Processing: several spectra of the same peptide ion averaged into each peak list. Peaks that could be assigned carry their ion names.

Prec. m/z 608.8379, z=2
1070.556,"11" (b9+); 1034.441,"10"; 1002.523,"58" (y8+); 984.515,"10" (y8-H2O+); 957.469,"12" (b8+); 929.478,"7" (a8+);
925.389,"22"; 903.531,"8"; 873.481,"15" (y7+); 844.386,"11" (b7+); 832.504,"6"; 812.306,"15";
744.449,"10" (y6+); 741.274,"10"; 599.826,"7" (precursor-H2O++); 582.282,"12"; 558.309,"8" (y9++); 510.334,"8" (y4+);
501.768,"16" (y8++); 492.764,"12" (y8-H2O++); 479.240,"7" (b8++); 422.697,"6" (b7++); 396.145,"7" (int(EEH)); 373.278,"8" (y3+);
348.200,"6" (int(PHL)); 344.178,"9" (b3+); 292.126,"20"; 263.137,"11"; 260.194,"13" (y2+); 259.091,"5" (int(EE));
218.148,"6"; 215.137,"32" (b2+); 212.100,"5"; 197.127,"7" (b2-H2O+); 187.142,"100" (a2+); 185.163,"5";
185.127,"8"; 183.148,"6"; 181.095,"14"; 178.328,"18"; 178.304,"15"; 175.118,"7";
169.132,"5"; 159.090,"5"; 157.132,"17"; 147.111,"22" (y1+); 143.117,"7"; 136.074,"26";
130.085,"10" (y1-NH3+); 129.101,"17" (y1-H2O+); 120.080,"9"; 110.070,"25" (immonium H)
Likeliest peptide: TIEEHPHLLK
Probability correct: 99%
Calculated monoisotopic mass: 1215.6612 Da | Backbone bonds with an ion: 8 of 9 | Organism: Escherichia coli | Order not shown by the fragments: H5-P6

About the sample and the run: The material is from Escherichia coli. The peptide ions were fragmented by HCD.